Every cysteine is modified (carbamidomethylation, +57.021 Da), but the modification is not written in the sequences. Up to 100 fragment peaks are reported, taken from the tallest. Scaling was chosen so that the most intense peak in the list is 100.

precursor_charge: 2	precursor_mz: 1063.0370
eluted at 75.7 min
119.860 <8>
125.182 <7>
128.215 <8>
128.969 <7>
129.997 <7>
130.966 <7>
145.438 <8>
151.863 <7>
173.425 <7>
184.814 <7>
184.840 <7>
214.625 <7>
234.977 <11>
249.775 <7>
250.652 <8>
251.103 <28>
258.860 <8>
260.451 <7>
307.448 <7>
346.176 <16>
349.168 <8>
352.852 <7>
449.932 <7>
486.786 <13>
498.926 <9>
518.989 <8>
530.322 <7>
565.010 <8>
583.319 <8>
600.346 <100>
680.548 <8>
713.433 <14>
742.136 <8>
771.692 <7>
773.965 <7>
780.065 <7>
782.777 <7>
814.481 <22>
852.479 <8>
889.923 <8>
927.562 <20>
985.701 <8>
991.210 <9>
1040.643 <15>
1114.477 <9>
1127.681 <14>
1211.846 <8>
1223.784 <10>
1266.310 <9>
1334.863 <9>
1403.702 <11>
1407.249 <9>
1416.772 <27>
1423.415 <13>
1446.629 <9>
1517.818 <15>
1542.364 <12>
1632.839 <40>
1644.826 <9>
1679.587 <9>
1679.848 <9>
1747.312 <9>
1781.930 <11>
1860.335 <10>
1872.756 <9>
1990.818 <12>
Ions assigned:
600.346 y5
713.433 y6
814.481 y7
927.562 y8
1040.643 y9
1127.681 y10
1416.772 y13
1517.818 y14
1632.839 y15
251.103 b2
583.319 y5-NH3
346.176 b3-H2O
What it could be:
1. YSIEN[Deamidated]TDSSSLLTIPQVTR - secure, 99%
Mods: deamidation on N5; Theoretical neutral mass: 2124.0586 Da; Intensity explained: 41%; Bonds covered: 10 of 18; Protein match: Titin (TTN, Q8WZ42); Organism: Homo sapiens; Order not fixed by the main ion series: Y1-S2, I3-E4, D7-S9, P15-R19

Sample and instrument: The biological material was derived from Homo sapiens. Digestion of the proteins employed trypsin. The fragments were produced by HCD.